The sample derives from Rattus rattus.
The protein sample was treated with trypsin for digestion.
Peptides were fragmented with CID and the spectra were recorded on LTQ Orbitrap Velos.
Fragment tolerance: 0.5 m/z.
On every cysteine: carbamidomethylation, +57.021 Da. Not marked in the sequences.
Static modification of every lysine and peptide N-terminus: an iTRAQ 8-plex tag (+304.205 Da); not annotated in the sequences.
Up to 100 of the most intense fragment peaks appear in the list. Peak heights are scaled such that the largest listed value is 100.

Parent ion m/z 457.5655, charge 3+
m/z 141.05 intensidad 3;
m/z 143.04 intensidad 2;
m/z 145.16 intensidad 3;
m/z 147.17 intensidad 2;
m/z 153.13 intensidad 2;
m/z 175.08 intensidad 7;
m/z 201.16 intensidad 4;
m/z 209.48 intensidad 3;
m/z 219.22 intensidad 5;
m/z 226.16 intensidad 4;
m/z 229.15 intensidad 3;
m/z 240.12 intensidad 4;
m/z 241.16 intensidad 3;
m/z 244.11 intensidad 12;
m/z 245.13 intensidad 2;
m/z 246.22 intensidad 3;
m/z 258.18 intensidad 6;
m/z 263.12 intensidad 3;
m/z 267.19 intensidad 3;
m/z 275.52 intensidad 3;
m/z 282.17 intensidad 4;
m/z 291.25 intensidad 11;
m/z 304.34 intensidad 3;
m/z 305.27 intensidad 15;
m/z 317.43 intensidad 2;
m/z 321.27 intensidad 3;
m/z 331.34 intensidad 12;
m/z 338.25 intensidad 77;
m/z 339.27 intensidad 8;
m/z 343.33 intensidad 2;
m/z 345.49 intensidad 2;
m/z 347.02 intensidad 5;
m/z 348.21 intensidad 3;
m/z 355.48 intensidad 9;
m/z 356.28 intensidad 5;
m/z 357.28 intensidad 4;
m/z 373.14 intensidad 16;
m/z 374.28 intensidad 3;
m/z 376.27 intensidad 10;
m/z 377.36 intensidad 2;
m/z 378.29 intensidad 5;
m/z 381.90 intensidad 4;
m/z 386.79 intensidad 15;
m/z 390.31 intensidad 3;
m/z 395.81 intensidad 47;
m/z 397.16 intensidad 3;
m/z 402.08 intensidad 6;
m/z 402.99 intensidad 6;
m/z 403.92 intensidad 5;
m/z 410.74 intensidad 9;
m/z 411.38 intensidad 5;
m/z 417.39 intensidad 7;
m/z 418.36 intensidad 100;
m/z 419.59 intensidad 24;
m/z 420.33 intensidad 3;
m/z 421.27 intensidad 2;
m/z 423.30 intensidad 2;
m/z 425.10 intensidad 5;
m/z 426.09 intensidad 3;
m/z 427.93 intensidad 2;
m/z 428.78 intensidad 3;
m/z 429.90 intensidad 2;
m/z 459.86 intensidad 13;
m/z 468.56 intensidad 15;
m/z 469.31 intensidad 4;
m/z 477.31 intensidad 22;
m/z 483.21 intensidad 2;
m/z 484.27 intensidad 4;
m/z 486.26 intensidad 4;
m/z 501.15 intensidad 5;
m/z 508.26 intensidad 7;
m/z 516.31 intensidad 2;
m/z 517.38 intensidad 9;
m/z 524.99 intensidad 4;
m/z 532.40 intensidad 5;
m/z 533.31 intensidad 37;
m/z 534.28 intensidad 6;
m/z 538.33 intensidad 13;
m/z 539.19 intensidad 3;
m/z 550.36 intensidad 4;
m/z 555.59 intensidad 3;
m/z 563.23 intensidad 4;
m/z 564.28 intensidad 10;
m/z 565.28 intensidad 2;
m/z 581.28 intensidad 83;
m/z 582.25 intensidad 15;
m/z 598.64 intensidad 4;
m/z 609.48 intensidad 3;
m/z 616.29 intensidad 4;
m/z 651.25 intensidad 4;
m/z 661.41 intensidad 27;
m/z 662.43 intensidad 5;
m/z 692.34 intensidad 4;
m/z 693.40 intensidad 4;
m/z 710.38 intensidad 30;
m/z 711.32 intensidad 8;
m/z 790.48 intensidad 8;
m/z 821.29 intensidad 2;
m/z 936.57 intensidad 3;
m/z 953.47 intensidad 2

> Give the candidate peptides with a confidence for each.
{"LDQEQDYR": 0.99}

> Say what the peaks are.
y1+: 175.08
y4++: 291.25
b3++: 331.34
y2+: 338.25
b4-H2O++: 386.79
a1+: 390.31
b4++: 395.81
y6-H2O++: 410.74
b1+: 418.36
b5++: 459.86
y7++: 477.31
b6++: 517.38
b2+: 533.31
b2+ isotope: 534.28
y4-NH3+: 564.28
y4-NH3+ isotope: 565.28
y4+: 581.28
y4+ isotope: 582.25
b3+: 661.41
b3+ isotope: 662.43
y5+: 710.38
y5+ isotope: 711.32
b4+: 790.48
y7+: 953.47

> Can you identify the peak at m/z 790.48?
m/z 790.48 is assigned as b4+, that is, the first 4 residues (LDQE), charge 1+.

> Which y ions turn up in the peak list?
y1, y2, y4, y5 and y7.